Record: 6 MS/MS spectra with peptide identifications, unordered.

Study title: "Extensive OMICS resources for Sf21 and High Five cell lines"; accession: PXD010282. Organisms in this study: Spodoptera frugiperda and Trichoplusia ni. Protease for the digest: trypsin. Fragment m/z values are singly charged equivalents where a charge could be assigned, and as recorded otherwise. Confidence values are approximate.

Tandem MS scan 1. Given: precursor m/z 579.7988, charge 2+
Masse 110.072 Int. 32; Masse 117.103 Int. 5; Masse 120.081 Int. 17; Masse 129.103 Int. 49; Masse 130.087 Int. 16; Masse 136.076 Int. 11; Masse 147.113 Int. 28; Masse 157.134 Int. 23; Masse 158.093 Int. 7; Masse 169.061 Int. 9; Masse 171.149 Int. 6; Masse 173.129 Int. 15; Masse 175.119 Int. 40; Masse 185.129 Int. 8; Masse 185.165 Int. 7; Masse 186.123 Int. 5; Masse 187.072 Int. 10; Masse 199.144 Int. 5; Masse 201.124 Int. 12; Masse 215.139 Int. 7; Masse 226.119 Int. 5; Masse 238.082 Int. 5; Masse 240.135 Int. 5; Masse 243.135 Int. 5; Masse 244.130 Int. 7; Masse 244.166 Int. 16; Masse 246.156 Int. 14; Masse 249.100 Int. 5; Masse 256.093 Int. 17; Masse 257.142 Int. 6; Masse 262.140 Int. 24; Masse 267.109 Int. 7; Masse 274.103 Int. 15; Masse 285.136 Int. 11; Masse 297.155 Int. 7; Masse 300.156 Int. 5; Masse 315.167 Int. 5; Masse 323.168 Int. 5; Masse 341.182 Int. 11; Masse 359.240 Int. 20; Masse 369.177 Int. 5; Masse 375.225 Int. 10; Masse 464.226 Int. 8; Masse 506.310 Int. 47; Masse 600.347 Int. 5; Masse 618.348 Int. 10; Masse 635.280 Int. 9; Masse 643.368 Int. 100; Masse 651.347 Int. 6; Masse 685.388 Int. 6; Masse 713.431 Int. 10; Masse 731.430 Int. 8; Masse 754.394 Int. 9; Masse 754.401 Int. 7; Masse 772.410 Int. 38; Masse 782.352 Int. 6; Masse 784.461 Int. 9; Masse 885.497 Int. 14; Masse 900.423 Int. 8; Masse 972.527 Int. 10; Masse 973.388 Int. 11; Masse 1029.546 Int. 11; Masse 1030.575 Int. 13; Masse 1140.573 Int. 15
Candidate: EGSLEHFLAR, probability 99%
Modifications: none
Mass error: +0.1 ppm
Cleavages seen: 9 of 9
Residues whose order the peaks leave open: none
What each peak is:
Masse 110.072 Int. 32 (immonium H); Masse 117.103 Int. 5 (?); Masse 120.081 Int. 17 (immonium F); Masse 129.103 Int. 49 (?); Masse 130.087 Int. 16 (?); Masse 136.076 Int. 11 (?); Masse 147.113 Int. 28 (?); Masse 157.134 Int. 23 (internal-LA-CO); Masse 158.093 Int. 7 (y1-NH3+); Masse 169.061 Int. 9 (b2-H2O+); Masse 171.149 Int. 6 (?); Masse 173.129 Int. 15 (internal-SL-CO); Masse 175.119 Int. 40 (y1+); Masse 185.129 Int. 8 (internal-LA); Masse 185.165 Int. 7 (?); Masse 186.123 Int. 5 (?); Masse 187.072 Int. 10 (b2+); Masse 199.144 Int. 5 (?); Masse 201.124 Int. 12 (internal-SL); Masse 215.139 Int. 7 (internal-LE-CO); Masse 226.119 Int. 5 (?); Masse 238.082 Int. 5 (?); Masse 240.135 Int. 5 (?); Masse 243.135 Int. 5 (internal-LE); Masse 244.130 Int. 7 (?); Masse 244.166 Int. 16 (?); Masse 246.156 Int. 14 (y2+); Masse 249.100 Int. 5 (internal-EH-H2O); Masse 256.093 Int. 17 (b3-H2O+); Masse 257.142 Int. 6 (internal-HF-CO); Masse 262.140 Int. 24 (?); Masse 267.109 Int. 7 (internal-EH); Masse 274.103 Int. 15 (b3+); Masse 285.136 Int. 11 (internal-HF); Masse 297.155 Int. 7 (?); Masse 300.156 Int. 5 (?); Masse 315.167 Int. 5 (?); Masse 323.168 Int. 5 (?); Masse 341.182 Int. 11 (?); Masse 359.240 Int. 20 (y3+); Masse 369.177 Int. 5 (b4-H2O+); Masse 375.225 Int. 10 (?); Masse 464.226 Int. 8 (?); Masse 506.310 Int. 47 (y4+); Masse 600.347 Int. 5 (?); Masse 618.348 Int. 10 (?); Masse 635.280 Int. 9 (b6-H2O+); Masse 643.368 Int. 100 (y5+); Masse 651.347 Int. 6 (?); Masse 685.388 Int. 6 (?); Masse 713.431 Int. 10 (?); Masse 731.430 Int. 8 (?); Masse 754.394 Int. 9 (?); Masse 754.401 Int. 7 (y6-H2O+); Masse 772.410 Int. 38 (y6+); Masse 782.352 Int. 6 (b7-H2O+); Masse 784.461 Int. 9 (?); Masse 885.497 Int. 14 (y7+); Masse 900.423 Int. 8 (?); Masse 972.527 Int. 10 (y8+); Masse 973.388 Int. 11 (?); Masse 1029.546 Int. 11 (y9+); Masse 1030.575 Int. 13 (?); Masse 1140.573 Int. 15 (?)

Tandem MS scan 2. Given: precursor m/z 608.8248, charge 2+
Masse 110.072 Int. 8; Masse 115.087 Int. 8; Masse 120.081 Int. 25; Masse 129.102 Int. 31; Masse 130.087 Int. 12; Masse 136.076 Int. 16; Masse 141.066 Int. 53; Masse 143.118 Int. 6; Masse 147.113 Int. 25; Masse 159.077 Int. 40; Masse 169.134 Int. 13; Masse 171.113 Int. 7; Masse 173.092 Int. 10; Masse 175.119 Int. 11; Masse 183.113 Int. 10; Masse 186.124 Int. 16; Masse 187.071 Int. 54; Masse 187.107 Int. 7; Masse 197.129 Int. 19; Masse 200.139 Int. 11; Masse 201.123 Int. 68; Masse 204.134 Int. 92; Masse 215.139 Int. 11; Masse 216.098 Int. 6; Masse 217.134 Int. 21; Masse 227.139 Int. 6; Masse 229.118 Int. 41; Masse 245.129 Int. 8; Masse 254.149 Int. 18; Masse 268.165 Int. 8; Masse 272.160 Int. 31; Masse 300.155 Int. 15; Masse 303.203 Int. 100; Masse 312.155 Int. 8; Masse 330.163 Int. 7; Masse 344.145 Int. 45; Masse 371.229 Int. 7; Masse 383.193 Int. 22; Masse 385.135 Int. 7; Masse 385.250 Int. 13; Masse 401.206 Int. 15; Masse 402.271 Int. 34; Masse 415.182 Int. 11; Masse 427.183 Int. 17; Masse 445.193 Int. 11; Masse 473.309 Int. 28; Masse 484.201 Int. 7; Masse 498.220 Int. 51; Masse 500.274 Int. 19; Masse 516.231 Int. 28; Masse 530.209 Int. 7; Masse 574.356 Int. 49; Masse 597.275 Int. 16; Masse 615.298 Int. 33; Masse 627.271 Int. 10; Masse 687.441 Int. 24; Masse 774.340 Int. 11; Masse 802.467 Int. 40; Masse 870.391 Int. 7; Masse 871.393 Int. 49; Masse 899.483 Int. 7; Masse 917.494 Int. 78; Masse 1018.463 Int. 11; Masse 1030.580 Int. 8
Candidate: ADIDDLTAVVGK, probability 99%
Modifications: none
Mass error: +0.3 ppm
Cleavages seen: 10 of 11
Protein: SFRICE_019526 (LOC118268857, A0A2H1VDG5)
Position in protein: 618-629
Residues whose order the peaks leave open: A1-D2
What each peak is:
Masse 110.072 Int. 8 (?); Masse 115.087 Int. 8 (?); Masse 120.081 Int. 25 (?); Masse 129.102 Int. 31 (y1-H2O+); Masse 130.087 Int. 12 (y1-NH3+); Masse 136.076 Int. 16 (?); Masse 141.066 Int. 53 (?); Masse 143.118 Int. 6 (internal-AV-CO); Masse 147.113 Int. 25 (y1+); Masse 159.077 Int. 40 (a2+); Masse 169.134 Int. 13 (?); Masse 171.113 Int. 7 (internal-AV); Masse 173.092 Int. 10 (internal-TA); Masse 175.119 Int. 11 (?); Masse 183.113 Int. 10 (?); Masse 186.124 Int. 16 (y2-H2O+); Masse 187.071 Int. 54 (b2+); Masse 187.107 Int. 7 (y2-NH3+); Masse 197.129 Int. 19 (internal-LT-H2O); Masse 200.139 Int. 11 (?); Masse 201.123 Int. 68 (internal-DI-CO); Masse 204.134 Int. 92 (y2+); Masse 215.139 Int. 11 (internal-LT); Masse 216.098 Int. 6 (?); Masse 217.134 Int. 21 (?); Masse 227.139 Int. 6 (?); Masse 229.118 Int. 41 (internal-DI); Masse 245.129 Int. 8 (?); Masse 254.149 Int. 18 (?); Masse 268.165 Int. 8 (?); Masse 272.160 Int. 31 (a3+); Masse 300.155 Int. 15 (b3+); Masse 303.203 Int. 100 (y3+); Masse 312.155 Int. 8 (internal-DLT-H2O); Masse 330.163 Int. 7 (internal-DLT); Masse 344.145 Int. 45 (internal-DID); Masse 371.229 Int. 7 (internal-TAVV); Masse 383.193 Int. 22 (?); Masse 385.135 Int. 7 (?); Masse 385.250 Int. 13 (?); Masse 401.206 Int. 15 (internal-DLTA); Masse 402.271 Int. 34 (y4+); Masse 415.182 Int. 11 (b4+); Masse 427.183 Int. 17 (?); Masse 445.193 Int. 11 (internal-DDLT); Masse 473.309 Int. 28 (y5+); Masse 484.201 Int. 7 (?); Masse 498.220 Int. 51 (?); Masse 500.274 Int. 19 (?); Masse 516.231 Int. 28 (?); Masse 530.209 Int. 7 (b5+); Masse 574.356 Int. 49 (y6+); Masse 597.275 Int. 16 (?); Masse 615.298 Int. 33 (?); Masse 627.271 Int. 10 (?); Masse 687.441 Int. 24 (y7+); Masse 774.340 Int. 11 (?); Masse 802.467 Int. 40 (y8+); Masse 870.391 Int. 7 (?); Masse 871.393 Int. 49 (?); Masse 899.483 Int. 7 (y9-H2O+); Masse 917.494 Int. 78 (y9+); Masse 1018.463 Int. 11 (?); Masse 1030.580 Int. 8 (y10+)

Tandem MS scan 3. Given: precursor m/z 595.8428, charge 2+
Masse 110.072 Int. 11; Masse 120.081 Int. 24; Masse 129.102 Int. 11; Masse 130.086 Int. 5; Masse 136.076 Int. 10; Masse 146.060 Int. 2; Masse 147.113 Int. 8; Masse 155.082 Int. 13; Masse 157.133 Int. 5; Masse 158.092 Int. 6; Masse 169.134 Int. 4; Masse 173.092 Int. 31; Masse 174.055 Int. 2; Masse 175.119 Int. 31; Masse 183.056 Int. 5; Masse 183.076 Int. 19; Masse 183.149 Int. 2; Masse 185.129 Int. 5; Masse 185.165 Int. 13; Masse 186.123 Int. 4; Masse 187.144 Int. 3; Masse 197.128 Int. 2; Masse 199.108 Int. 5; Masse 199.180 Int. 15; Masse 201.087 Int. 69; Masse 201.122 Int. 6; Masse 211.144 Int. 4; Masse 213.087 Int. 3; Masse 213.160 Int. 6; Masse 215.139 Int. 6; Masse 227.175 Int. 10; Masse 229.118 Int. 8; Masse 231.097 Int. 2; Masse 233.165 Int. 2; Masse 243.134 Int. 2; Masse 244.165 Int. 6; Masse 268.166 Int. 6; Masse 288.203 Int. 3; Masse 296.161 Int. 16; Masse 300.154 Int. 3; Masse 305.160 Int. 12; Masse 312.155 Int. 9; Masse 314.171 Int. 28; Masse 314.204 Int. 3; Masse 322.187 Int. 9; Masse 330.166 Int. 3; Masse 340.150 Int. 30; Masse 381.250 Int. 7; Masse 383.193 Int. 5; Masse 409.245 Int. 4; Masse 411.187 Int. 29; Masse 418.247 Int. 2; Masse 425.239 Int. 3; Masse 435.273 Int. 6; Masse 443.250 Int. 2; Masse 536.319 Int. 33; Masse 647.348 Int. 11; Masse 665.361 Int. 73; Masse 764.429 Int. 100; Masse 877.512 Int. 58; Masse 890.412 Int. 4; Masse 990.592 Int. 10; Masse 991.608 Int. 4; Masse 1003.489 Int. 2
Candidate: EALLVETLFR, probability 99%
Modifications: none
Mass error: +0.3 ppm
Cleavages seen: 8 of 9
Residues whose order the peaks leave open: E1-A2
What each peak is:
Masse 110.072 Int. 11 (?); Masse 120.081 Int. 24 (immonium F); Masse 129.102 Int. 11 (?); Masse 130.086 Int. 5 (?); Masse 136.076 Int. 10 (?); Masse 146.060 Int. 2 (?); Masse 147.113 Int. 8 (?); Masse 155.082 Int. 13 (?); Masse 157.133 Int. 5 (internal-AL-CO); Masse 158.092 Int. 6 (y1-NH3+); Masse 169.134 Int. 4 (?); Masse 173.092 Int. 31 (a2+); Masse 174.055 Int. 2 (?); Masse 175.119 Int. 31 (y1+); Masse 183.056 Int. 5 (?); Masse 183.076 Int. 19 (b2-H2O+); Masse 183.149 Int. 2 (?); Masse 185.129 Int. 5 (internal-AL); Masse 185.165 Int. 13 (internal-LV-CO); Masse 186.123 Int. 4 (?); Masse 187.144 Int. 3 (internal-TL-CO); Masse 197.128 Int. 2 (internal-TL-H2O); Masse 199.108 Int. 5 (?); Masse 199.180 Int. 15 (internal-LL-CO); Masse 201.087 Int. 69 (b2+); Masse 201.122 Int. 6 (internal-VE-CO); Masse 211.144 Int. 4 (?); Masse 213.087 Int. 3 (internal-ET-H2O); Masse 213.160 Int. 6 (internal-LV); Masse 215.139 Int. 6 (internal-TL); Masse 227.175 Int. 10 (internal-LL); Masse 229.118 Int. 8 (internal-VE); Masse 231.097 Int. 2 (internal-ET); Masse 233.165 Int. 2 (?); Masse 243.134 Int. 2 (?); Masse 244.165 Int. 6 (?); Masse 268.166 Int. 6 (?); Masse 288.203 Int. 3 (?); Masse 296.161 Int. 16 (b3-H2O+); Masse 300.154 Int. 3 (?); Masse 305.160 Int. 12 (y2-NH3+); Masse 312.155 Int. 9 (internal-VET-H2O); Masse 314.171 Int. 28 (b3+); Masse 314.204 Int. 3 (?); Masse 322.187 Int. 9 (y2+); Masse 330.166 Int. 3 (internal-VET); Masse 340.150 Int. 30 (?); Masse 381.250 Int. 7 (?); Masse 383.193 Int. 5 (?); Masse 409.245 Int. 4 (b4-H2O+); Masse 411.187 Int. 29 (?); Masse 418.247 Int. 2 (y3-NH3+); Masse 425.239 Int. 3 (?); Masse 435.273 Int. 6 (y3+); Masse 443.250 Int. 2 (internal-LVET); Masse 536.319 Int. 33 (y4+); Masse 647.348 Int. 11 (y5-H2O+); Masse 665.361 Int. 73 (y5+); Masse 764.429 Int. 100 (y6+); Masse 877.512 Int. 58 (y7+); Masse 890.412 Int. 4 (?); Masse 990.592 Int. 10 (y8+); Masse 991.608 Int. 4 (?); Masse 1003.489 Int. 2 (?)

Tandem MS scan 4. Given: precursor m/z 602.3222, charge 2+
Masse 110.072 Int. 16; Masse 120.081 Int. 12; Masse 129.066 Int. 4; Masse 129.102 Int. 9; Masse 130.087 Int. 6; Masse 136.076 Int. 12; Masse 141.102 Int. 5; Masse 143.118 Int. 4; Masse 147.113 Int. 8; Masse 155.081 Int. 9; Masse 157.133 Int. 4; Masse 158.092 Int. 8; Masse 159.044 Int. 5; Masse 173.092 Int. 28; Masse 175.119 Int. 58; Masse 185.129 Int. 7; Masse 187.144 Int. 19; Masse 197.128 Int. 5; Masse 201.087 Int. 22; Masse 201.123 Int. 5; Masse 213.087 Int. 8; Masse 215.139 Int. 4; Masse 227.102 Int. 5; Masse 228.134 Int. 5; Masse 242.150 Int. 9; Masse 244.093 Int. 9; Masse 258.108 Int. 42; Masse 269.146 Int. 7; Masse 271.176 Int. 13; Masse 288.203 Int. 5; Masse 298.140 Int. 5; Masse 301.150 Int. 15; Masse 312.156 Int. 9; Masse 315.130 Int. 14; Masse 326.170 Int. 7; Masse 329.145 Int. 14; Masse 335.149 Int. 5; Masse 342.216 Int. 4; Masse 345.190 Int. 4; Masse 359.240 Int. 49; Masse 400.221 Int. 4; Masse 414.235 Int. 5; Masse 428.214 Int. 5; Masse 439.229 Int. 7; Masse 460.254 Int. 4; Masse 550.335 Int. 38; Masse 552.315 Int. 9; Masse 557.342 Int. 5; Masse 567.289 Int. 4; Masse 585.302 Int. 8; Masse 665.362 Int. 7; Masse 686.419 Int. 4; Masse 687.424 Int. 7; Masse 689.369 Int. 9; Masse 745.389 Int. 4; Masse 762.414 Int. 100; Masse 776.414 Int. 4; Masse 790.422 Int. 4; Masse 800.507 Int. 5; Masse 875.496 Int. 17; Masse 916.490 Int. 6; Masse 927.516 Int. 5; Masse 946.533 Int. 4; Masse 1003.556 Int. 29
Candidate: AEGALPDVYLR, probability 99%
Modifications: none
Mass error: +0.3 ppm
Cleavages seen: 8 of 10
Protein: Beta-hexosaminidase (fdl, B1P868)
Position in protein: 590-600
Residues whose order the peaks leave open: A1-E2, V8-Y9
What each peak is:
Masse 110.072 Int. 16 (?); Masse 120.081 Int. 12 (?); Masse 129.066 Int. 4 (internal-GA); Masse 129.102 Int. 9 (?); Masse 130.087 Int. 6 (?); Masse 136.076 Int. 12 (immonium Y); Masse 141.102 Int. 5 (?); Masse 143.118 Int. 4 (?); Masse 147.113 Int. 8 (?); Masse 155.081 Int. 9 (?); Masse 157.133 Int. 4 (internal-AL-CO); Masse 158.092 Int. 8 (y1-NH3+); Masse 159.044 Int. 5 (?); Masse 173.092 Int. 28 (a2+); Masse 175.119 Int. 58 (y1+); Masse 185.129 Int. 7 (internal-AL); Masse 187.144 Int. 19 (?); Masse 197.128 Int. 5 (?); Masse 201.087 Int. 22 (b2+); Masse 201.123 Int. 5 (?); Masse 213.087 Int. 8 (internal-PD); Masse 215.139 Int. 4 (?); Masse 227.102 Int. 5 (?); Masse 228.134 Int. 5 (?); Masse 242.150 Int. 9 (internal-GAL); Masse 244.093 Int. 9 (?); Masse 258.108 Int. 42 (b3+); Masse 269.146 Int. 7 (?); Masse 271.176 Int. 13 (y2-NH3+); Masse 288.203 Int. 5 (y2+); Masse 298.140 Int. 5 (?); Masse 301.150 Int. 15 (a4+); Masse 312.156 Int. 9 (internal-PDV); Masse 315.130 Int. 14 (?); Masse 326.170 Int. 7 (internal-LPD); Masse 329.145 Int. 14 (b4+); Masse 335.149 Int. 5 (?); Masse 342.216 Int. 4 (?); Masse 345.190 Int. 4 (?); Masse 359.240 Int. 49 (?); Masse 400.221 Int. 4 (?); Masse 414.235 Int. 5 (?); Masse 428.214 Int. 5 (?); Masse 439.229 Int. 7 (?); Masse 460.254 Int. 4 (?); Masse 550.335 Int. 38 (y4+); Masse 552.315 Int. 9 (?); Masse 557.342 Int. 5 (?); Masse 567.289 Int. 4 (?); Masse 585.302 Int. 8 (?); Masse 665.362 Int. 7 (y5+); Masse 686.419 Int. 4 (?); Masse 687.424 Int. 7 (?); Masse 689.369 Int. 9 (?); Masse 745.389 Int. 4 (y6-NH3+); Masse 762.414 Int. 100 (y6+); Masse 776.414 Int. 4 (?); Masse 790.422 Int. 4 (?); Masse 800.507 Int. 5 (?); Masse 875.496 Int. 17 (y7+); Masse 916.490 Int. 6 (?); Masse 927.516 Int. 5 (?); Masse 946.533 Int. 4 (y8+); Masse 1003.556 Int. 29 (y9+)

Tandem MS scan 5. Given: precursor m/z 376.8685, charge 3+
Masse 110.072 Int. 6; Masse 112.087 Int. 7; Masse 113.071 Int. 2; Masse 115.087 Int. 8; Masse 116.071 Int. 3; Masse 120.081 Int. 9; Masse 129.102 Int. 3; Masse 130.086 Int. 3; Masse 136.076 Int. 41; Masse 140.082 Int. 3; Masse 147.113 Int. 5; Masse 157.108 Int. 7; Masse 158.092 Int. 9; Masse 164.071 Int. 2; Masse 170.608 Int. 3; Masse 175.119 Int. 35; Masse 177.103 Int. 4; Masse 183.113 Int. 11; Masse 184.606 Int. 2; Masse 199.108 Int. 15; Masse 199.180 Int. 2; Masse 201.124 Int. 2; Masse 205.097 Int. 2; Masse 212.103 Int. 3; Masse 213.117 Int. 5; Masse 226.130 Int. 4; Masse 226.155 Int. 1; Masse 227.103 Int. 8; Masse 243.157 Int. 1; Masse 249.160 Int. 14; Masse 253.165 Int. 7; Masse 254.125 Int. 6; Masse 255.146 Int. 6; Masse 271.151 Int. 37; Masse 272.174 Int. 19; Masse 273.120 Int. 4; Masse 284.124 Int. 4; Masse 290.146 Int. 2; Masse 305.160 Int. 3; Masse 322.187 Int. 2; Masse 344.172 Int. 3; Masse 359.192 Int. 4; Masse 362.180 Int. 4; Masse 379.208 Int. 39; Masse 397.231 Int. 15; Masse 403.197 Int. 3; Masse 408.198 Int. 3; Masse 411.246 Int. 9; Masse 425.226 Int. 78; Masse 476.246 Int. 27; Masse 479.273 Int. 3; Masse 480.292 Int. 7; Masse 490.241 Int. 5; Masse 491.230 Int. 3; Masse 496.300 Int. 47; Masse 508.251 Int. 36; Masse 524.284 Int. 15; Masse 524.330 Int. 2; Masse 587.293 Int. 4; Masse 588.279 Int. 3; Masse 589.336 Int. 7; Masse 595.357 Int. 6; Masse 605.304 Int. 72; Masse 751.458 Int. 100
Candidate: RNPGVPEGFR, probability 99%
Modifications: none
Mass error: +0.1 ppm
Cleavages seen: 8 of 9
Residues whose order the peaks leave open: R1-N2
What each peak is:
Masse 110.072 Int. 6 (?); Masse 112.087 Int. 7 (immonium R-NH3); Masse 113.071 Int. 2 (?); Masse 115.087 Int. 8 (?); Masse 116.071 Int. 3 (?); Masse 120.081 Int. 9 (immonium F); Masse 129.102 Int. 3 (?); Masse 130.086 Int. 3 (?); Masse 136.076 Int. 41 (?); Masse 140.082 Int. 3 (?); Masse 147.113 Int. 5 (?); Masse 157.108 Int. 7 (y1-H2O+); Masse 158.092 Int. 9 (y1-NH3+); Masse 164.071 Int. 2 (?); Masse 170.608 Int. 3 (?); Masse 175.119 Int. 35 (y1+); Masse 177.103 Int. 4 (internal-GF-CO); Masse 183.113 Int. 11 (?); Masse 184.606 Int. 2 (b3++); Masse 199.108 Int. 15 (internal-PE-CO); Masse 199.180 Int. 2 (?); Masse 201.124 Int. 2 (?); Masse 205.097 Int. 2 (internal-GF); Masse 212.103 Int. 3 (internal-NP); Masse 213.117 Int. 5 (b4++); Masse 226.130 Int. 4 (?); Masse 226.155 Int. 1 (?); Masse 227.103 Int. 8 (internal-PE); Masse 243.157 Int. 1 (a2+); Masse 249.160 Int. 14 (?); Masse 253.165 Int. 7 (?); Masse 254.125 Int. 6 (b2-NH3+); Masse 255.146 Int. 6 (?); Masse 271.151 Int. 37 (b2+); Masse 272.174 Int. 19 (?); Masse 273.120 Int. 4 (?); Masse 284.124 Int. 4 (internal-PEG); Masse 290.146 Int. 2 (?); Masse 305.160 Int. 3 (y2-NH3+); Masse 322.187 Int. 2 (y2+); Masse 344.172 Int. 3 (?); Masse 359.192 Int. 4 (?); Masse 362.180 Int. 4 (y3-NH3+); Masse 379.208 Int. 39 (y3+); Masse 397.231 Int. 15 (a4+); Masse 403.197 Int. 3 (?); Masse 408.198 Int. 3 (b4-NH3+); Masse 411.246 Int. 9 (?); Masse 425.226 Int. 78 (b4+); Masse 476.246 Int. 27 (?); Masse 479.273 Int. 3 (?); Masse 480.292 Int. 7 (?); Masse 490.241 Int. 5 (y4-H2O+); Masse 491.230 Int. 3 (y4-NH3+); Masse 496.300 Int. 47 (?); Masse 508.251 Int. 36 (y4+); Masse 524.284 Int. 15 (?); Masse 524.330 Int. 2 (?); Masse 587.293 Int. 4 (y5-H2O+); Masse 588.279 Int. 3 (y5-NH3+); Masse 589.336 Int. 7 (?); Masse 595.357 Int. 6 (?); Masse 605.304 Int. 72 (y5+); Masse 751.458 Int. 100 (?)

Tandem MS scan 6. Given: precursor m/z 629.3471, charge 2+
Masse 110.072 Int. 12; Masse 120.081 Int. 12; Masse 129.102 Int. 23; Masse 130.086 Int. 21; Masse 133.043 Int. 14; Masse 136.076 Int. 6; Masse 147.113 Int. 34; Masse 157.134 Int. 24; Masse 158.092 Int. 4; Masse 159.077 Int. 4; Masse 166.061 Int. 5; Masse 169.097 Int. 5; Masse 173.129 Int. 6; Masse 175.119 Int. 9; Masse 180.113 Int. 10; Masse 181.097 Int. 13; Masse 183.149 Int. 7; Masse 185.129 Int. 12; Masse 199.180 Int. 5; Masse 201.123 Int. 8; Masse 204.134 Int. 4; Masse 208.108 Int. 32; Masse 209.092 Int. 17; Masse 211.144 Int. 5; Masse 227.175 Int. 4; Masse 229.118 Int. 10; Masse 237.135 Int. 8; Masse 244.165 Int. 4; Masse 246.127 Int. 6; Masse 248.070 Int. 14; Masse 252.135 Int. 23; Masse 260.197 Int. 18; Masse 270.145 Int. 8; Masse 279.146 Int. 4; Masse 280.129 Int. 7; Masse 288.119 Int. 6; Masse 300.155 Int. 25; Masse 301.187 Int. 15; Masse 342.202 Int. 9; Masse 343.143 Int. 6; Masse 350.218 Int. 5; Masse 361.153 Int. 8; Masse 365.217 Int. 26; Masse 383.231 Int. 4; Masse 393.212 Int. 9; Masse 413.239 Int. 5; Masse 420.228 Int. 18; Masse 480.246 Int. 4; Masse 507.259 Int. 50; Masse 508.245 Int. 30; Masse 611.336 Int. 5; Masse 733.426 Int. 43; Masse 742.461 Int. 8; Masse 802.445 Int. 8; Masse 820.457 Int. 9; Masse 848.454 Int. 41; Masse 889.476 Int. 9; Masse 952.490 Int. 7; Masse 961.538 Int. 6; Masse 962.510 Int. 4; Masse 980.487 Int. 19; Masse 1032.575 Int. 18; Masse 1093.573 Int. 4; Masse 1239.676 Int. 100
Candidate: QPALDLISC[Carbamidomethyl]IK, probability 99%
Modifications: carbamidomethylation on C9
Mass error: -0.2 ppm
Cleavages seen: 8 of 10
Residues whose order the peaks leave open: Q1-P2
What each peak is:
Masse 110.072 Int. 12 (?); Masse 120.081 Int. 12 (?); Masse 129.102 Int. 23 (y1-H2O+); Masse 130.086 Int. 21 (y1-NH3+); Masse 133.043 Int. 14 (immonium C(cam)); Masse 136.076 Int. 6 (?); Masse 147.113 Int. 34 (y1+); Masse 157.134 Int. 24 (internal-AL-CO); Masse 158.092 Int. 4 (?); Masse 159.077 Int. 4 (?); Masse 166.061 Int. 5 (?); Masse 169.097 Int. 5 (internal-PA); Masse 173.129 Int. 6 (internal-IS-CO); Masse 175.119 Int. 9 (?); Masse 180.113 Int. 10 (?); Masse 181.097 Int. 13 (?); Masse 183.149 Int. 7 (?); Masse 185.129 Int. 12 (internal-AL); Masse 199.180 Int. 5 (internal-LI-CO); Masse 201.123 Int. 8 (internal-IS); Masse 204.134 Int. 4 (?); Masse 208.108 Int. 32 (b2-H2O+); Masse 209.092 Int. 17 (b2-NH3+); Masse 211.144 Int. 5 (?); Masse 227.175 Int. 4 (internal-LI); Masse 229.118 Int. 10 (internal-LD); Masse 237.135 Int. 8 (?); Masse 244.165 Int. 4 (?); Masse 246.127 Int. 6 (?); Masse 248.070 Int. 14 (internal-SC[Carbamidomethyl]); Masse 252.135 Int. 23 (?); Masse 260.197 Int. 18 (y2+); Masse 270.145 Int. 8 (?); Masse 279.146 Int. 4 (b3-H2O+); Masse 280.129 Int. 7 (b3-NH3+); Masse 288.119 Int. 6 (?); Masse 300.155 Int. 25 (internal-ALD); Masse 301.187 Int. 15 (?); Masse 342.202 Int. 9 (internal-LDL); Masse 343.143 Int. 6 (internal-ISC[Carbamidomethyl]-H2O); Masse 350.218 Int. 5 (?); Masse 361.153 Int. 8 (internal-ISC[Carbamidomethyl]); Masse 365.217 Int. 26 (?); Masse 383.231 Int. 4 (?); Masse 393.212 Int. 9 (b4-NH3+); Masse 413.239 Int. 5 (internal-ALDL); Masse 420.228 Int. 18 (y3+); Masse 480.246 Int. 4 (?); Masse 507.259 Int. 50 (y4+); Masse 508.245 Int. 30 (b5-NH3+); Masse 611.336 Int. 5 (?); Masse 733.426 Int. 43 (y6+); Masse 742.461 Int. 8 (?); Masse 802.445 Int. 8 (?); Masse 820.457 Int. 9 (b8-H2O+); Masse 848.454 Int. 41 (y7+); Masse 889.476 Int. 9 (?); Masse 952.490 Int. 7 (?); Masse 961.538 Int. 6 (y8+); Masse 962.510 Int. 4 (?); Masse 980.487 Int. 19 (b9-H2O+); Masse 1032.575 Int. 18 (y9+); Masse 1093.573 Int. 4 (b10-H2O+); Masse 1239.676 Int. 100 (?)